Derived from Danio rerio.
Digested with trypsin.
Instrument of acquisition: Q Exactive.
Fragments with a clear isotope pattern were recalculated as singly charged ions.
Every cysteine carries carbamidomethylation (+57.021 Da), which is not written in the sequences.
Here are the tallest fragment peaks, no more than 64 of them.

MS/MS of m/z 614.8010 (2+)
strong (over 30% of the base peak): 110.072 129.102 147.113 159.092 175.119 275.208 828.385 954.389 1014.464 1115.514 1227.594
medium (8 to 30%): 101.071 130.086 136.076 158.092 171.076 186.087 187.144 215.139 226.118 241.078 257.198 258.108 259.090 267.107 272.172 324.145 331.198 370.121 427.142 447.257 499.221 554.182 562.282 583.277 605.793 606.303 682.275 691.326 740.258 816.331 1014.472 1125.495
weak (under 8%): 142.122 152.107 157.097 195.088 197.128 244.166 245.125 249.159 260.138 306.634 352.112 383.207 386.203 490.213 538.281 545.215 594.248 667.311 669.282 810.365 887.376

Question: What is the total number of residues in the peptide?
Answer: Length: 10 residues.

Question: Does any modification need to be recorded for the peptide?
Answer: Nope.

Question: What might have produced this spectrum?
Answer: LTWHEDGDKK (0.99)

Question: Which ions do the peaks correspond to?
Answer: H immonium (110.072), y1-18 (129.102), y1-17 (130.086), y1 (147.113), W immonium (159.092), a2 (187.144), b2-18 (197.128), b2 (215.139), y2-18 (257.198), internal HE (267.107), y2 (275.208), internal WH (324.145), b3-18 (383.207), y4 (447.257), y8-17^2 (499.221), b4 (538.281), y5 (562.282), prec-18^2 (605.793), y6 (691.326), y7 (828.385), b8 (954.389), y8 (1014.464), y9 (1115.514)

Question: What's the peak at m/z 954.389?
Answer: m/z 954.389 represents b8, namely the first 8 residues (LTWHEDGD), charge 1+.